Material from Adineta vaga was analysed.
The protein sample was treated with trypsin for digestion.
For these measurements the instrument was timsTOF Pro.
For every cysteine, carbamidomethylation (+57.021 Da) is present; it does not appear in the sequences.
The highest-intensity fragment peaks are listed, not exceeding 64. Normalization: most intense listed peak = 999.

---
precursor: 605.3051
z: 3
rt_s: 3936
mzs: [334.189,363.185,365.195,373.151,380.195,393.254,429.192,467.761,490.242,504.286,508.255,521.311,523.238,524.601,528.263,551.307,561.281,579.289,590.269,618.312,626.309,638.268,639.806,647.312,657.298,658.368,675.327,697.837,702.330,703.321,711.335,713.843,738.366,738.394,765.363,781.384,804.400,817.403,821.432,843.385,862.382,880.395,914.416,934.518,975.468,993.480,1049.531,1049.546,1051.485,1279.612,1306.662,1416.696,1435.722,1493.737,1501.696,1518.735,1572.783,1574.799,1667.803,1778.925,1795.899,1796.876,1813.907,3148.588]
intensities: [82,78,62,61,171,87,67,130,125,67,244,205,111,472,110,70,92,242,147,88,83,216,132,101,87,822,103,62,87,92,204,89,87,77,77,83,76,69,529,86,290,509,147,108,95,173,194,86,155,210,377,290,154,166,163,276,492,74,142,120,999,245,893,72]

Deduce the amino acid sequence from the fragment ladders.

A precursor at m/z 605.3051 with charge 3+ means a neutral mass of 1812.893 Da.

With water plus a proton (19.018) as the starting point, the y ladder from the C-terminus reads:
y(n) 393.254: +374.236 = an open gap
y(n) 521.311: +128.057 = Q
y(n) 658.368: +137.057 = H
y(n) 821.432: +163.064 = Y
y(n) 934.518: +113.086 = L/I
y(n) 1049.546: +115.028 = D
y(n) 1306.662: +257.116 = a gap (could be A + W, or E + Q, in either order)
Gap from the last y ion to MH+: 507.24 = an open gap

Series: b; read from: N-terminus; start: a proton (1.007):
b(n) 380.195: +379.188 = an open gap
b(n) 508.255: +128.060 = Q
b(n) 579.289: +71.034 = A
b(n) 765.363: +186.074 = W
b(n) 880.395: +115.032 = D
b(n) 993.480: +113.085 = L/I
b(n) 1667.803: +674.323 = an open gap
From the end of the b ladder to the whole peptide (MH+, less water): 128.09 = K

Given the precursor mass, the b ion at 1667.803 and the y ion at 393.254 break bonds that are 246.15 apart: a gap (could be F + V, in either order)

The steps fix (379.188 Da)QAWDLYHQ(246.15 Da)K, where a mass stands for residues that they leave open. I and L are not distinguished.

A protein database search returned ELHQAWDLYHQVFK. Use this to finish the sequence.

- ELH: calculated 379.186, observed 379.188
- VF: calculated 246.137, observed 246.15
Its calculated mass is 1812.895 Da, and the precursor gives 1812.893.

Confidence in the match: almost certain
Identified fragments:
  365.195 HQV internal
  373.151 AWD internal
  380.195 b3
  393.254 y3
  429.192 YHQ internal
  467.761 y7^2
  490.242 b4-H2O
  504.286 y4-NH3
  508.255 b4
  521.311 y4
  524.601 y12^3
  561.281 b5-H2O
  579.289 b5
  618.312 y9^2
  647.312 b10^2
  658.368 y5
  702.330 b11-H2O^2
  711.335 b11^2
  765.363 b6
  804.400 y6-NH3
  821.432 y6
  862.382 b7-H2O
  880.395 b7
  934.518 y7
  975.468 b8-H2O
  993.480 b8
  1049.546 y8
  1306.662 y10
  1416.696 y11-H2O
  1667.803 b13
  1813.907 precursor